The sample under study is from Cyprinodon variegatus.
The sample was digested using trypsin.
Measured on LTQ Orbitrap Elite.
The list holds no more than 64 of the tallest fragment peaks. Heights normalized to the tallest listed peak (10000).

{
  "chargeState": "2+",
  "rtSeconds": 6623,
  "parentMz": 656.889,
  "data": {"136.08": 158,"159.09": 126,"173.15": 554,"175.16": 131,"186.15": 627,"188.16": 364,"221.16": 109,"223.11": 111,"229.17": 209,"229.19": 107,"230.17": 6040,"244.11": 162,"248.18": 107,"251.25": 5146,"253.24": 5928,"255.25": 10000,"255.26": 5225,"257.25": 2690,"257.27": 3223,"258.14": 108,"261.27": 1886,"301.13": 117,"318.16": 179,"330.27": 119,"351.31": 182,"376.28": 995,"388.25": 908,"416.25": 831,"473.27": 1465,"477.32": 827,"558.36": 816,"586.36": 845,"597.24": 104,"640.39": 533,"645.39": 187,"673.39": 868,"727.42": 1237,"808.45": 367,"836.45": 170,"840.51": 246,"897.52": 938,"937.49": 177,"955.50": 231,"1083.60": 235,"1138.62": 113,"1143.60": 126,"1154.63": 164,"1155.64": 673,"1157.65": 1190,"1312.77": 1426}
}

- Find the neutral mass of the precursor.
  1311.763 Da, the result of (m/z minus 1.00728) times 2.

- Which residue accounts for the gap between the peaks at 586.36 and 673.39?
  Observed difference: 87.03. Matching residue: serine (S). Residue mass: 87.03.

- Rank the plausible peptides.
  1) (+229.16)-WGISYTK(+229.16) (99%)

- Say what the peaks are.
  * 376.28 = y1
* 477.32 = y2
* 640.39 = y3
* 727.42 = y4
* 840.51 = y5
* 897.52 = y6
* 416.25 = b1
* 473.27 = b2
* 586.36 = b3
* 673.39 = b4
* 836.45 = b5
* 937.49 = b6
* 388.25 = a1
* 558.36 = a3
* 645.39 = a4
* 808.45 = a5
* 1312.77 = prec
* 136.08 = imm(Y)
* 159.09 = imm(W)
* 230.17 = whole tag

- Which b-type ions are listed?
  b1, b2, b3, b4, b5 and b6.

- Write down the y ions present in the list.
  y1, y2, y3, y4, y5 and y6.

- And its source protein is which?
  C-1-tetrahydrofolate synthase, cytoplasmic (A0A3Q2CY29), residues 302 to 308 (shared; other genes: 1).